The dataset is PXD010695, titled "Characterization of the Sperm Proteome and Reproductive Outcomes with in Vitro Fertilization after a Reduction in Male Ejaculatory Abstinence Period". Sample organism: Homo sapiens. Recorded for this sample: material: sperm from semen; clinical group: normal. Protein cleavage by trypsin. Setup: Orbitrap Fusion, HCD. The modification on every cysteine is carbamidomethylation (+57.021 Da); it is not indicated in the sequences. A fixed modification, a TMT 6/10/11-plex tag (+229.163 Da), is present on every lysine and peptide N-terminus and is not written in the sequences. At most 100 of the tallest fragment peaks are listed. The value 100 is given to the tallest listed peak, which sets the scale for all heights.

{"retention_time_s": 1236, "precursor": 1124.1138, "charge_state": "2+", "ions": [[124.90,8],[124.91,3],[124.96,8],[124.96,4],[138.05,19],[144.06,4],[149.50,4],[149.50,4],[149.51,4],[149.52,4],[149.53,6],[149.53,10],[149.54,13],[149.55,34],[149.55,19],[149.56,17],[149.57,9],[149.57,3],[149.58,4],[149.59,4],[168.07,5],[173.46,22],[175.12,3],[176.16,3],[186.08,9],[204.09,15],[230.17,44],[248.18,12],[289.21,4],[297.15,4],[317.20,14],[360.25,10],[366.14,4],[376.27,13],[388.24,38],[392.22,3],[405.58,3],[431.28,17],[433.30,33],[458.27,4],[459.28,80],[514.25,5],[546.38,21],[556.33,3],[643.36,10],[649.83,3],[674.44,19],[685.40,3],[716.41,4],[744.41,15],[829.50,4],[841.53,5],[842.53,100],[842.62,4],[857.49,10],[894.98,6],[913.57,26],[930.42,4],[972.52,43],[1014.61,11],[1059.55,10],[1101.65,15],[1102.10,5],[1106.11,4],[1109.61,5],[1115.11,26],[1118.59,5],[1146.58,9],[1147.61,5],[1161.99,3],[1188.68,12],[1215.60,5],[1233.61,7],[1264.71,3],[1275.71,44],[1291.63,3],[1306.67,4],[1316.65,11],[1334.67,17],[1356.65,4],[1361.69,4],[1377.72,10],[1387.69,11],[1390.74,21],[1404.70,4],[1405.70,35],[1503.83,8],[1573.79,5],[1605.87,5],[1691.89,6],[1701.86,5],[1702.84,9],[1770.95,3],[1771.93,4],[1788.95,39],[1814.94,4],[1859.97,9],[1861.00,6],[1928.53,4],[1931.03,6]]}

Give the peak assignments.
{"y1": 376.27, "y2": 433.30, "y3": 546.38, "y4": 674.44, "y6": 842.53, "y7": 913.57, "y8": 1014.61, "y9": 1101.65, "y10": 1188.68, "y11": 1275.71, "y12": 1390.74, "y13": 1503.83, "y15": 1691.89, "y16": 1788.95, "y16++": 894.98, "y17": 1859.97, "y18": 1931.03, "b1": 317.20, "b2": 388.24, "b3": 459.28, "b4": 556.33, "b5": 643.36, "b6": 744.41, "b7": 857.49, "b8": 972.52, "b9": 1059.55, "b10": 1146.58, "b11": 1233.61, "b12": 1334.67, "b13": 1405.70, "b15": 1573.79, "b16": 1701.86, "b17": 1814.94, "y16-H2O": 1770.95, "y16-NH3": 1771.93, "b11-H2O": 1215.60, "b12-H2O": 1316.65, "b13-H2O": 1387.69, "a1": 289.21, "a2": 360.25, "a3": 431.28, "a6": 716.41, "a7": 829.50, "a10": 1118.59, "a12": 1306.67, "prec-H2O++": 1115.11, "PAQ internal": 297.15, "PSTLD internal": 514.25, "whole tag": 230.17}

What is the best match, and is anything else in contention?
SAAPSTLDSSSTAPAQLGK
How sure: 0.99

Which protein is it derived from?
Signal recognition particle receptor subunit beta (SRPRB, Q9Y5M8), residues 209 to 227.